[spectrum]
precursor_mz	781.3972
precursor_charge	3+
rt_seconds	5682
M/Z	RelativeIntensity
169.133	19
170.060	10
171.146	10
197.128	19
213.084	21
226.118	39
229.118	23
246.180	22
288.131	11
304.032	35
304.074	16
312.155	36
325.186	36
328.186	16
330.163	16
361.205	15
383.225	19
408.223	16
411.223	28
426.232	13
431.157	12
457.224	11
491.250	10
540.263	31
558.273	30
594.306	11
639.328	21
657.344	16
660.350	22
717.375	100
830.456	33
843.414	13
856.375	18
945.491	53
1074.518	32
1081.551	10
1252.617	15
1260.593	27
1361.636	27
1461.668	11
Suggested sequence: ETVVEVPQVTWEDIGGLEDVK 99%
Modifications: none | Theoretical neutral mass: 2341.1689 Da | Precursor mass error: +0.4 ppm | Matched intensity: 79% | Backbone bonds with an ion: 12 of 20 | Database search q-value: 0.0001 | Measured neutral mass: 2341.170 Da | Order not fixed by the main ion series: E1-V3, V4-E5, P7-V9, G16-E18, V20-K21
Matched peaks:
m/z 246.180: y2
m/z 361.205: y3
m/z 660.350: y6
m/z 717.375: y7
m/z 830.456: y8
m/z 945.491: y9
m/z 1074.518: y10
m/z 1260.593: y11
m/z 1361.636: y12
m/z 843.414: y15^2
m/z 330.163: b3
m/z 558.273: b5
m/z 657.344: b6
m/z 213.084: b2-H2O
m/z 312.155: b3-H2O
m/z 411.223: b4-H2O
m/z 540.263: b5-H2O
m/z 639.328: b6-H2O
m/z 169.133: VP-CO internal
m/z 197.128: VP internal
m/z 226.118: PQ internal
m/z 229.118: VE internal
m/z 288.131: TW internal
m/z 325.186: VPQ internal
m/z 328.186: VVE internal
m/z 426.232: PQVT internal
m/z 457.224: LEDV internal

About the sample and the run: Proteolytic enzyme: trypsin. Mass spectrometer used: Q Exactive HF.